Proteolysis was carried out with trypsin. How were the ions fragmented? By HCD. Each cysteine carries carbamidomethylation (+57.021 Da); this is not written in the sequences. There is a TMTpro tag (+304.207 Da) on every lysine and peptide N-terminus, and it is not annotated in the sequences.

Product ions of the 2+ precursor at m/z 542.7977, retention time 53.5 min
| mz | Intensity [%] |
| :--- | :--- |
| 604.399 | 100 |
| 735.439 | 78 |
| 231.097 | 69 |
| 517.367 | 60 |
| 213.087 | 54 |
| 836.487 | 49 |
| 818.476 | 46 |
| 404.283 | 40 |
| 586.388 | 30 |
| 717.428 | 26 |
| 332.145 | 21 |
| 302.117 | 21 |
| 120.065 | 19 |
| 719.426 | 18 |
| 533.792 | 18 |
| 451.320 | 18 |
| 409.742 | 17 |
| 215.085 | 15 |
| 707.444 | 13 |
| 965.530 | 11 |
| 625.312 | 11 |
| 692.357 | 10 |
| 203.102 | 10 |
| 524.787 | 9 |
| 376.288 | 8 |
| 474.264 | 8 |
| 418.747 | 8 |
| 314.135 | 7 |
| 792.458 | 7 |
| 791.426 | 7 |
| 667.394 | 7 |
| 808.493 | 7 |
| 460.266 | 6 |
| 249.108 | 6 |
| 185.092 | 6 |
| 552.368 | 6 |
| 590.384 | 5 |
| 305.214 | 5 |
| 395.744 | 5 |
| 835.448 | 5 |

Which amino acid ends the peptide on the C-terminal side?
T (threonine).

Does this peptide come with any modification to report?
Negative.

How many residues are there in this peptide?
7 amino acid residues.

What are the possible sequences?
VLSMTET, almost certain

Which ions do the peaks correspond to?
120.065	y1
231.097	y2-18
249.108	y2
305.214	cleaved tag
332.145	y3-18
376.288	a1
404.283	b1
517.367	b2
533.792	p-18^2+
586.388	b3-18
604.399	b3
707.444	a4
717.428	b4-18
735.439	b4
808.493	a5
818.476	b5-18
836.487	b5
965.530	b6

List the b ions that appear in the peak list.
b1, b2, b3, b4, b5 and b6.